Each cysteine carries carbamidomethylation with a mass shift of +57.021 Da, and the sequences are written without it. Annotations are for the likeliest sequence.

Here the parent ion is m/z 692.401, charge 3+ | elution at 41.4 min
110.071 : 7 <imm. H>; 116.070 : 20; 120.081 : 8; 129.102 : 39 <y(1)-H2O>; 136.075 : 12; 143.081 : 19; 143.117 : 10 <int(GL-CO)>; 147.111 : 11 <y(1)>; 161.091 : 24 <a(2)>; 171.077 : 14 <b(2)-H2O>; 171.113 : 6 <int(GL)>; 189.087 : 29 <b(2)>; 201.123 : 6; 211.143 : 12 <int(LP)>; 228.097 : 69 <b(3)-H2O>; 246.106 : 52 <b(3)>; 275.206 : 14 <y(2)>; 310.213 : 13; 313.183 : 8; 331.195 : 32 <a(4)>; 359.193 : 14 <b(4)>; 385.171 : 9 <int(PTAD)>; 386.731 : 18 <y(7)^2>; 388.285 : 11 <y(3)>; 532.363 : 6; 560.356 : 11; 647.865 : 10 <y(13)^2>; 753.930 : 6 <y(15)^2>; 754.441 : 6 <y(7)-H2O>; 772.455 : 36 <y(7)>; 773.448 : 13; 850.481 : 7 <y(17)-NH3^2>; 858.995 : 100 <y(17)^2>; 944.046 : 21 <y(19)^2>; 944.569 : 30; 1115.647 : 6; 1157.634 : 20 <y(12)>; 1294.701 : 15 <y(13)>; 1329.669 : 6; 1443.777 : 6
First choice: STGLPLVLHGGTGIPTADIKK
Reliability: 0.99
Not ruled out: nothing close
Modified residues: none; Formula: C93H159N25O28; Explained intensity: 79%; Bonds covered: 10 of 20; Precursor neutral mass: 2074.181 Da; Order not shown by the fragments: S1-T2, P5-L6, V7-L8, G10-I14, P15-D18

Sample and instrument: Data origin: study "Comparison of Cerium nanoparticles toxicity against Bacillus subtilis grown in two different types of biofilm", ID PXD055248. Biological source: Bacillus subtilis. Experimental condition: strain: NCIB3610. The digestion used trypsin. The mass spectrometer was Q Exactive.